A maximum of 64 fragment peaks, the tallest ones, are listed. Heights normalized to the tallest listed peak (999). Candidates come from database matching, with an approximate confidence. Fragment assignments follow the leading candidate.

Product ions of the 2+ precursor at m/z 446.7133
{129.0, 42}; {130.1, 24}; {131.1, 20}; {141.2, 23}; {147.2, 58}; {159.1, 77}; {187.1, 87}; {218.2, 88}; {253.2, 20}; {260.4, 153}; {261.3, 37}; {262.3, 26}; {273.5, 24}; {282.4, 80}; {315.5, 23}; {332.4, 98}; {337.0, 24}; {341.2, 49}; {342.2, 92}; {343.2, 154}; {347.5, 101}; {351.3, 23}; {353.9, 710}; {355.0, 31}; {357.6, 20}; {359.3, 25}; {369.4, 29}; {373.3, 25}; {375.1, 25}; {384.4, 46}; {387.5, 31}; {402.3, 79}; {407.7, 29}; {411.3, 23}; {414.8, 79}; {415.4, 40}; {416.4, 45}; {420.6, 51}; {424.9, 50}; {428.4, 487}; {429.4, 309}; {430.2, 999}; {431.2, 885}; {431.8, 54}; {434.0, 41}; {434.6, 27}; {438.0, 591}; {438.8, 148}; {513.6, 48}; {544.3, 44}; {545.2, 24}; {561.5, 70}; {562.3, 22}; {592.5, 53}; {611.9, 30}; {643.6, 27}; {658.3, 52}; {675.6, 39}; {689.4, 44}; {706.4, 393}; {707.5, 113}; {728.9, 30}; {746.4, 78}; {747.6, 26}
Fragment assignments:
  147.2 y1
  218.2 y2
  332.4 y3
  592.5 y5
  706.4 y6
  353.9 y6^2+
  187.1 b2
  746.4 b7
  689.4 y6-17
  430.2 b4-18
  544.3 b5-17
  658.3 b6-17
  159.1 a2
  438.0 precursor-18^2+
  707.5 y6 iso1
  747.6 b7 iso1
Best candidate: GENM(+15.99)INAK
Est. probability: 95%
Precursor neutral mass: 891.412 Da

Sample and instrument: Species listed for the study: Bathymodiolus thermophilus and Bathymodiolus azoricus. Experimental condition: material: gill tissue. Proteolysis: trypsin. MS2 resolution: low (0.5 m/z tolerance).